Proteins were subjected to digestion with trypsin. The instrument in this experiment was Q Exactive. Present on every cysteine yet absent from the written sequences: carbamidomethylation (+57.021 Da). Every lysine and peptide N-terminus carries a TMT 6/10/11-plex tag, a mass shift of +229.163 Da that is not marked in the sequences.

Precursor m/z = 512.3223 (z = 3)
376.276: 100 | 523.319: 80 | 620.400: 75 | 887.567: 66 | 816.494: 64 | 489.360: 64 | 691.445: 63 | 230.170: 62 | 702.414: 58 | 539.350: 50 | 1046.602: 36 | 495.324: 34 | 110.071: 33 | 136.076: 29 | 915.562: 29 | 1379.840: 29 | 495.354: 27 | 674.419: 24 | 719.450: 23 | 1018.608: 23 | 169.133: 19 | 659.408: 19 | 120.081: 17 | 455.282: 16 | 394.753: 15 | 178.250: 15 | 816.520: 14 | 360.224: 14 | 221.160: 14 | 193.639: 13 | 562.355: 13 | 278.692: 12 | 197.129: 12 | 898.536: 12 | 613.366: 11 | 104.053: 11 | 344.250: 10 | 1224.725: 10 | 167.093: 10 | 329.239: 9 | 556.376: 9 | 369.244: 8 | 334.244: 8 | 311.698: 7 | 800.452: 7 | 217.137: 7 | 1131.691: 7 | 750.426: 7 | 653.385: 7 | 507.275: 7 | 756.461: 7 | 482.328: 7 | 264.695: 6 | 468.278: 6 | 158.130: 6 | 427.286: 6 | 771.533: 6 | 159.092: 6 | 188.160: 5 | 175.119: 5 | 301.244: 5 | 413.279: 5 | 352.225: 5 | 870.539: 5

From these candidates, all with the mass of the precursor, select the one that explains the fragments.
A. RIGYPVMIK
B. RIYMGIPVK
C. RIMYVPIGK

A, RIGYPVMIK.

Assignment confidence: 0.99
Interpreted peaks: 376.276 y1, 489.360 y2, 620.400 y3, 816.520 y5, 193.639 b1++, 556.376 b3, 278.692 b3++, 360.224 b4++, 816.494 b5, 915.562 b6, 1046.602 b7, 482.328 b2-NH3, 539.350 b3-NH3, 702.414 b4-NH3, 898.536 b6-NH3, 887.567 a6, 1018.608 a7, 169.133 int. PV-CO, 197.129 int. PV, 104.053 immonium M, 136.076 immonium Y, 230.170 whole tag